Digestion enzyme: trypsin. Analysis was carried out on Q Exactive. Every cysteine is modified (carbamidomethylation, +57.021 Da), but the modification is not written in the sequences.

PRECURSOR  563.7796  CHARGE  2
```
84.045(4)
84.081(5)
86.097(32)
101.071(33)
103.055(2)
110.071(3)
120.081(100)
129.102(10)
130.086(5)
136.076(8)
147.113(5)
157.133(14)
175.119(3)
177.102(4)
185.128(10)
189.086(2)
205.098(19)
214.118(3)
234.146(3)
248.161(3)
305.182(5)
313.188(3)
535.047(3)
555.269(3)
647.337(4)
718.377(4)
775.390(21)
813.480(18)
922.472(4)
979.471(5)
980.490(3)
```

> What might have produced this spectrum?
FGFGAENVASK (prob. 99%)

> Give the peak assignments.
84.045: imm. E-H2O
84.081: imm. K-NH3
120.081: imm. F
129.102: y1-H2O
130.086: y1-NH3
147.113: y1
177.102: a2
205.098: b2
214.118: NV internal
234.146: y2
305.182: y3
555.269: precursor-NH3 2+
647.337: y6
718.377: y7
775.390: y8
922.472: y9
979.471: y10